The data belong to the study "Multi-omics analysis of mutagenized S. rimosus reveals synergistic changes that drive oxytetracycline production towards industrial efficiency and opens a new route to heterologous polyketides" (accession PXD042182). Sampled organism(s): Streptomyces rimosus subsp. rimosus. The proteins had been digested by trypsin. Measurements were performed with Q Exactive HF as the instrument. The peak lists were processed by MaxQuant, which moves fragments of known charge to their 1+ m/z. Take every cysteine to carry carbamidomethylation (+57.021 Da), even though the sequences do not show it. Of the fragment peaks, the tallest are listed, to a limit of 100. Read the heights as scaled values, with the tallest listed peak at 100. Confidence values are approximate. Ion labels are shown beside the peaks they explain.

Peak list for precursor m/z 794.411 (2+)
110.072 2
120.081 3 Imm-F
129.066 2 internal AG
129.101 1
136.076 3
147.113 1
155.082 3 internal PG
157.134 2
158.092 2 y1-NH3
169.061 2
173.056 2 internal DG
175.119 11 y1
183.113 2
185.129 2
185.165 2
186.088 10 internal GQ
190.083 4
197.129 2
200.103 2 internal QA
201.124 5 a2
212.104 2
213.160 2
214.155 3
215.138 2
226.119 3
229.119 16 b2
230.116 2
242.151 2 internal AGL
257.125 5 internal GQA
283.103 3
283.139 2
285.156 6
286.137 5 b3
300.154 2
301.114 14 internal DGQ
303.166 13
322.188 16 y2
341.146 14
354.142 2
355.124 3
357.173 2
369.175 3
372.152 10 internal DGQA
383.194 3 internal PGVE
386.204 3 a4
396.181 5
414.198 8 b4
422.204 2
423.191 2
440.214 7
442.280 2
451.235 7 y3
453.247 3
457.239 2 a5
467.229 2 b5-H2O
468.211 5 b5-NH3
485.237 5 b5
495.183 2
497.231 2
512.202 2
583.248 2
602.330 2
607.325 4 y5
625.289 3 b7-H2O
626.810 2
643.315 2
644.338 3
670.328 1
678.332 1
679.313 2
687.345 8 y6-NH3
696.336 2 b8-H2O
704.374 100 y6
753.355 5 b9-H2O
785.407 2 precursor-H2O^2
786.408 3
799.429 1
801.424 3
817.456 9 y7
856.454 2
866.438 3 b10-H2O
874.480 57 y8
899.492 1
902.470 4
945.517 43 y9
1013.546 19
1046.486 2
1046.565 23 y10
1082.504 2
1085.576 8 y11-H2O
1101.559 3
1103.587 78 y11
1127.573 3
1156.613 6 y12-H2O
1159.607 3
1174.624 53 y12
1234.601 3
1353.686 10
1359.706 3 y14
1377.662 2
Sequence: LDGQAGTAGLPGVEFR
Probability: 99%
Other candidates: nothing close
Modifications: none | Chemical formula: C69H110N20O23 | Intensity explained: 74% | Backbone bonds with an ion: 13 of 15 | Source protein: Universal stress protein (SRIMR7_28480, A0ABY3Z7H1) | Residues: 67-82